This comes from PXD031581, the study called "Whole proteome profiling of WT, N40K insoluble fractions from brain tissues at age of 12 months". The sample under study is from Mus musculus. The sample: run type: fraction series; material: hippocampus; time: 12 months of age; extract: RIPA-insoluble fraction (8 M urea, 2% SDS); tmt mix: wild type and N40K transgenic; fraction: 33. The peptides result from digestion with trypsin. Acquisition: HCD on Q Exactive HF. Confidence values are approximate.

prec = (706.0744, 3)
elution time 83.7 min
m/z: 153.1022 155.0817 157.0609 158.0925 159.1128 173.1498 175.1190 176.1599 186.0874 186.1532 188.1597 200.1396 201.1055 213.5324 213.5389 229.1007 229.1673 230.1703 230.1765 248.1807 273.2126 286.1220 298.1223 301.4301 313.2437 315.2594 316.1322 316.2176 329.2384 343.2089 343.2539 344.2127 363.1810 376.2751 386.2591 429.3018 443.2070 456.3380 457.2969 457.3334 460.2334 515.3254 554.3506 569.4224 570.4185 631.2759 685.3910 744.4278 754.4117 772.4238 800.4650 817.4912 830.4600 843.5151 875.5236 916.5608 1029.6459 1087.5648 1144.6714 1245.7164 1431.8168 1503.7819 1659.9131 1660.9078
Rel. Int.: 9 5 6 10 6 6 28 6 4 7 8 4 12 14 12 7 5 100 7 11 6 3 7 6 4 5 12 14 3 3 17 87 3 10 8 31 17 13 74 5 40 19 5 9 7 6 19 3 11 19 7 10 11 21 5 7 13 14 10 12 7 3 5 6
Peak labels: 155.0817 is internal-PG; 158.0925 is y1-NH3+; 175.1190 is y1+; 201.1055 is internal-PM-CO; 229.1007 is internal-PM; 230.1703 is whole tag; 286.1220 is internal-PGM; 298.1223 is internal-PMS-H2O; 316.1322 is internal-PMS; 316.2176 is a1+; 344.2127 is b1+; 363.1810 is y3+; 429.3018 is a2+; 443.2070 is y4-NH3+; 457.2969 is b2+; 457.3334 is internal-VK(tmt); 460.2334 is y4+; 515.3254 is y7++; 554.3506 is b3+; 570.4185 is internal-IVK(tmt); 631.2759 is internal-PMSVTD; 685.3910 is b4+; 744.4278 is a5+; 754.4117 is b5-H2O+; 772.4238 is b5+; 800.4650 is y5-NH3+; 817.4912 is y5+; 830.4600 is y13++; 916.5608 is y6+; 1029.6459 is y7+; 1087.5648 is b8+; 1144.6714 is y8+; 1245.7164 is y9+; 1431.8168 is y11+; 1659.9131 is y13+; 1660.9078 is y13+ isotope
Proposed sequence: (tmt)-NLPMSVTDIVK(tmt)PGMR - secure
Modified residues: a TMT 6/10/11-plex tag on the N-terminus and a TMT 6/10/11-plex tag on K11; Calculated mass: 2115.1950 Da; Intensity explained: 75%; Backbone bonds with an ion: 13 of 14; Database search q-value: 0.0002; Protein: DnaJ homolog subfamily B member 4 (Dnajb4, Q9D832); Protein positions: 276-290